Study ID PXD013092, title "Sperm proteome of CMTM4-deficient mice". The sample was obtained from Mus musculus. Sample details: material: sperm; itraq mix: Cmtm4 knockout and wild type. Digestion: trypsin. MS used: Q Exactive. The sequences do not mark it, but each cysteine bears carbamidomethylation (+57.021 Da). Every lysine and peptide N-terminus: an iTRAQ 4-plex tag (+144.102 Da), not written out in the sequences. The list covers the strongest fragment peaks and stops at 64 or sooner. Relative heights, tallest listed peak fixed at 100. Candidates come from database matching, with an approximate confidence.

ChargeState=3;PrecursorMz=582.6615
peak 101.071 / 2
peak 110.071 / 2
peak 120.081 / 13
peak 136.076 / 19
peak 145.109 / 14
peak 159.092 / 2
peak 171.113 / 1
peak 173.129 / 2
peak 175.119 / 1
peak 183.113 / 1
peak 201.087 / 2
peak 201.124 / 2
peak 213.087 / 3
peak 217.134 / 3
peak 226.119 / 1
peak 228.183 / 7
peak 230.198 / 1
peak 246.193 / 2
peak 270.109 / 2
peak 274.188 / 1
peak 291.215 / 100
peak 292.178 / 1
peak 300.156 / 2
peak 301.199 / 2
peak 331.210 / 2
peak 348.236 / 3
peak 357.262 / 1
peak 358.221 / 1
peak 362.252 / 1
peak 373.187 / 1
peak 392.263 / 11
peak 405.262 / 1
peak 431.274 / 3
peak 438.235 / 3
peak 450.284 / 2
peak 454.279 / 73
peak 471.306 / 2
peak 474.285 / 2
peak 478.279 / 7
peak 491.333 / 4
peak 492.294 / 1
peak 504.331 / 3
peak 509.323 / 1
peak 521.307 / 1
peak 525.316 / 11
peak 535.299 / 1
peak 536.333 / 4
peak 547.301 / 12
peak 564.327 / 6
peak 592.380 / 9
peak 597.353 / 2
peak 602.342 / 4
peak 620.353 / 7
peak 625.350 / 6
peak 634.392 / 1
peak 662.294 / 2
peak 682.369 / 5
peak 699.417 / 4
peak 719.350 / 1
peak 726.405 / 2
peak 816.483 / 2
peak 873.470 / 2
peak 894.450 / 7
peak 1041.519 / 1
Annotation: F immonium at 120.081, cleaved tag at 145.109, internal TV-28 at 173.129, internal TV-18 at 183.113, internal TV at 201.124, internal PD at 213.087, internal GPD at 270.109, y1-17 at 274.188, y1 at 291.215, b2 at 331.210, y2 at 392.263, a3 at 450.284, b3 at 478.279, y3 at 491.333, y4 at 592.380, a4 at 597.353, b4 at 625.350, b5 at 682.369, b7 at 894.450, b8 at 1041.519
Ranked matches: {"SVFFGPDFITVTK": "99%"}
Modified residues: only the fixed ones | Calculated monoisotopic mass: 1744.9643 Da | Precursor error: -1.0 ppm | Matched intensity: 49% | Bonds covered: 10 of 12 | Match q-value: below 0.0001 | Protein's organism: Mus musculus